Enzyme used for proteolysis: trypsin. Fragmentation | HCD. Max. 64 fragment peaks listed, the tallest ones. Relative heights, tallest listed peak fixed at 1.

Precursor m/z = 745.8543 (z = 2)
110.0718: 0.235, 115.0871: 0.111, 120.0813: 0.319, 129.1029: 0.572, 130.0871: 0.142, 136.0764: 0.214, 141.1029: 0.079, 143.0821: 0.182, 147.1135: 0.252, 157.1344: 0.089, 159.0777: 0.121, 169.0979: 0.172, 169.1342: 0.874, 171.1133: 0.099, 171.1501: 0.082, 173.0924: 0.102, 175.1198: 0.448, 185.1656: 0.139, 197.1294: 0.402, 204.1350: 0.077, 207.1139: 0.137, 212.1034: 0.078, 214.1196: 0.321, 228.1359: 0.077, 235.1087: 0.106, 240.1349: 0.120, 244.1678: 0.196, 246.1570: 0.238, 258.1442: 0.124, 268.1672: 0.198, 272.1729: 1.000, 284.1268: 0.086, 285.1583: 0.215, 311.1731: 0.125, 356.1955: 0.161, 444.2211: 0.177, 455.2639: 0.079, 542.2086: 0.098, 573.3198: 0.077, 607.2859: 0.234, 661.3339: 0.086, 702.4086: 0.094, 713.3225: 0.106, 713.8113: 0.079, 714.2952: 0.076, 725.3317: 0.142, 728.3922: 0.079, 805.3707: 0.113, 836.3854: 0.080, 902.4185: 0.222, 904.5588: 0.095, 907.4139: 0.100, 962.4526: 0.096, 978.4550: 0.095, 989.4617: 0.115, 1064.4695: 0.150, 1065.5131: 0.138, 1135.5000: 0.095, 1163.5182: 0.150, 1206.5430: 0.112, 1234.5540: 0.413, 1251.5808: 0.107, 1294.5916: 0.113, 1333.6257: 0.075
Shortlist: {"AAAAAAGGDDSFVDPR": 0.65}
Measured neutral mass: 1489.694 Da
What each peak is: a2 = 115.0871, imm F = 120.0813, b2 = 143.0821, y1 = 175.1198, b3 = 214.1196, y2 = 272.1729, b4 = 285.1583, b5 = 356.1955, y10 = 1064.4695, y11 = 1135.5000, y12 = 1206.5430